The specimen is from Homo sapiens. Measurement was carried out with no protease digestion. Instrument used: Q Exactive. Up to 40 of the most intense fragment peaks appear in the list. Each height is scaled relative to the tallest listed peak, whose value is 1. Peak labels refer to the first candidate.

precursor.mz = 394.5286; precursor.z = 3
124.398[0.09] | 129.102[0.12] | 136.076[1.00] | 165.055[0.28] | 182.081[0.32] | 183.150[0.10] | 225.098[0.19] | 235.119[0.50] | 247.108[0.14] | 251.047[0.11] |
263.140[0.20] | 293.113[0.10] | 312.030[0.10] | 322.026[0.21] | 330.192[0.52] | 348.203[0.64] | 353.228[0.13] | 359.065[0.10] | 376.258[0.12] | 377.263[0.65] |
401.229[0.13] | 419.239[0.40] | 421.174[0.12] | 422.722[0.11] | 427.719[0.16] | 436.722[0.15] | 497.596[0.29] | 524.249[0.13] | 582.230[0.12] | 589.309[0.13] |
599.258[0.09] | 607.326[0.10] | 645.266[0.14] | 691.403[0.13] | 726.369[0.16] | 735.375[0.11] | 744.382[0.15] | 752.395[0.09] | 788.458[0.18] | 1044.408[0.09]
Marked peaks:
| m/z | ion |
|---|---|
| 136.076 | imm Y |
| 182.081 | y(1) |
| 225.098 | internal SH |
| 235.119 | b(2) |
| 293.113 | y(2)-NH3 |
| 330.192 | b(3)-H2O |
| 348.203 | b(3) |
| 401.229 | b(4)-H2O |
| 419.239 | b(4) |
| 421.174 | y(3)-NH3 |
| 427.719 | b(8)-H2O++ |
| 436.722 | b(8)++ |
| 589.309 | b(6)-H2O |
| 607.326 | b(6) |
| 645.266 | y(5)-NH3 |
| 726.369 | b(7)-H2O |
| 744.382 | b(7) |
Call: HPLATSHQQY
Reliability: almost certain, 99%
Mods: none
Chemical formula: C52H76N16O16
Precursor mass error: +1.2 ppm
Intensity explained: 57%
Cleavages seen: 7 of 9
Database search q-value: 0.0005
Neutral mass: 1180.564 Da
Stretches of unproven order: H1-P2, T5-S6